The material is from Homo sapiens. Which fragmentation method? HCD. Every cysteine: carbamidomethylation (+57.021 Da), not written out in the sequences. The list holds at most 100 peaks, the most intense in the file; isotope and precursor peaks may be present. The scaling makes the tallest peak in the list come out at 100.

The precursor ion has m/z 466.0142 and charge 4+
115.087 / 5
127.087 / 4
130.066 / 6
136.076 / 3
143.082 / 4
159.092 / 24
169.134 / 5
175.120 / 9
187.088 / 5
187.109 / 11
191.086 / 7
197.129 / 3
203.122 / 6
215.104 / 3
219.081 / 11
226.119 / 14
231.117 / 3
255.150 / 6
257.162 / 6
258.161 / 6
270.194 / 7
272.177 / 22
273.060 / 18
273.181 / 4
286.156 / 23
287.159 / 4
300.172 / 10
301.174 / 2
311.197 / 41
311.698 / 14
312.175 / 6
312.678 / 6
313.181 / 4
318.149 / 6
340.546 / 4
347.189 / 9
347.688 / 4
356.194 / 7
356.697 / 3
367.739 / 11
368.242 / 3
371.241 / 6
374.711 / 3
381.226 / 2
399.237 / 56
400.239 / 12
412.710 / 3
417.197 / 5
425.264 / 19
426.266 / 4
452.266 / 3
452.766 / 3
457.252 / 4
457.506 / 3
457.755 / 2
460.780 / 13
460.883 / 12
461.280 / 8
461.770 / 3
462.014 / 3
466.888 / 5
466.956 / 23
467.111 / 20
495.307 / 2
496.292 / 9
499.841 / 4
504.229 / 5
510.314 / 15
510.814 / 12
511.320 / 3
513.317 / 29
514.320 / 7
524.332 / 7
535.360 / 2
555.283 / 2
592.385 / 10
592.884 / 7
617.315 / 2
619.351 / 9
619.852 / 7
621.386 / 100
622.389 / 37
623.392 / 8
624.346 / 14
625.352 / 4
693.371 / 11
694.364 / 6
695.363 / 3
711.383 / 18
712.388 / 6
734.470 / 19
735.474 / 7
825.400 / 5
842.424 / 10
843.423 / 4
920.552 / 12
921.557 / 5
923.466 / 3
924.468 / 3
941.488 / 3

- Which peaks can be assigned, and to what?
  {"127.09": "b2-NH3^2", "159.09": "immonium W", "169.13": "int. PV-CO", "175.12": "y1", "191.09": "int. SM-CO", "197.13": "int. PV", "203.12": "int. MV-CO", "219.08": "int. SM", "226.12": "int. PQ", "231.12": "int. MV", "258.16": "int. VW-CO", "270.19": "b2", "272.18": "int. WL-CO", "273.18": "int. WL-CO M+1", "286.16": "int. VW", "287.16": "int. VW M+1", "300.17": "int. WL", "301.17": "int. WL M+1", "311.20": "y5^2", "311.70": "y5^2 M+1", "318.15": "int. SMV", "340.55": "y8^3", "347.19": "b6-H2O^2", "347.69": "b6-H2O^2 M+1", "356.19": "b6^2", "356.70": "b6^2 M+1", "367.74": "y6^2", "368.24": "y6^2 M+1", "371.24": "a3", "381.23": "b3-H2O", "399.24": "b3", "400.24": "b3 M+1", "412.71": "b7-H2O^2", "417.20": "int. MVW", "425.26": "y3", "426.27": "y3 M+1", "452.27": "y7-NH3^2", "452.77": "y7-NH3^2 M+1", "460.78": "y7^2", "461.28": "y7^2 M+1", "496.29": "b4", "504.23": "int. SMVW", "510.31": "y8^2", "510.81": "y8^2 M+1", "511.32": "y8^2 M+2", "524.33": "y4", "555.28": "b9-H2O^2", "619.35": "y10^2", "619.85": "y10^2 M+1", "621.39": "y5", "622.39": "y5 M+1", "623.39": "y5 M+2", "624.35": "b5", "625.35": "b5 M+1", "693.37": "b6-H2O", "711.38": "b6", "712.39": "b6 M+1", "734.47": "y6", "735.47": "y6 M+1", "825.40": "b7-NH3", "842.42": "b7", "843.42": "b7 M+1", "920.55": "y7", "921.56": "y7 M+1", "941.49": "b8"}

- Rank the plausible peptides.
  RLEPQSMVWLPVLHR
Est. probability: 0.99

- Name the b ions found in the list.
  b2, b3, b4, b5, b6, b7 and b8.

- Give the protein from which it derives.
  Dystrophin (DMD, P11532), residues 3286 to 3300.